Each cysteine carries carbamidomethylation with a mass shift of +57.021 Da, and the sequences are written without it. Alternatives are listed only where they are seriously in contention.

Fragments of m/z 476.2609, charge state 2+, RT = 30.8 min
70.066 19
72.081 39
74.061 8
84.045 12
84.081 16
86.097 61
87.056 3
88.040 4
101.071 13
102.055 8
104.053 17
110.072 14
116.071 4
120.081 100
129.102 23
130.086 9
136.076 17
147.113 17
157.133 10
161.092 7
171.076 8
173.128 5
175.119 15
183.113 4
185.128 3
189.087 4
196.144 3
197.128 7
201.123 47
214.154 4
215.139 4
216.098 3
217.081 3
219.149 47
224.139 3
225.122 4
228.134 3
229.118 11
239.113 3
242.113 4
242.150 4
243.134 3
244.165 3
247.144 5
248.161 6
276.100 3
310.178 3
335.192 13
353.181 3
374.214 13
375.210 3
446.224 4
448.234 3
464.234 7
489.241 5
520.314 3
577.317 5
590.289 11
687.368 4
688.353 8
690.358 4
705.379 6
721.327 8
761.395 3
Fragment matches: 72.081 = Imm-V | 74.061 = Imm-T | 84.045 = Imm-E-H2O | 84.081 = Imm-K-NH3 | 86.097 = Imm-L/I | 101.071 = Imm-Q | 102.055 = Imm-E | 120.081 = Imm-F | 129.102 = y1-H2O | 130.086 = y1-NH3 | 147.113 = y1 | 161.092 = int. ST-CO | 171.076 = int. ST-H2O | 189.087 = int. ST | 214.154 = int. QL-CO | 215.139 = int. LE-CO | 217.081 = int. ES | 219.149 = a2 | 225.122 = int. LE-H2O | 228.134 = int. VQ | 242.150 = int. QL | 243.134 = int. LE | 247.144 = b2 | 248.161 = y2 | 335.192 = y3 | 446.224 = y4-H2O | 464.234 = y4 | 577.317 = y5 | 687.368 = y6-H2O | 688.353 = y6-NH3 | 705.379 = y6
Proposed peptide: FVQLESTK
Certainty: 0.99
Elemental formula: C43H70N10O14
Calculated monoisotopic mass: 950.5073 Da
Error: -0.1 ppm
Cleavages seen: 6 of 7
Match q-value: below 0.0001
Neutral mass: 950.507 Da

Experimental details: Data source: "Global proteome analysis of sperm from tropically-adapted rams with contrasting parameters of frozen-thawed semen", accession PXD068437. Derived from Ovis aries. Sample conditions: strain: hair sheep. The peptides result from digestion with trypsin. Instrument = Q Exactive Plus.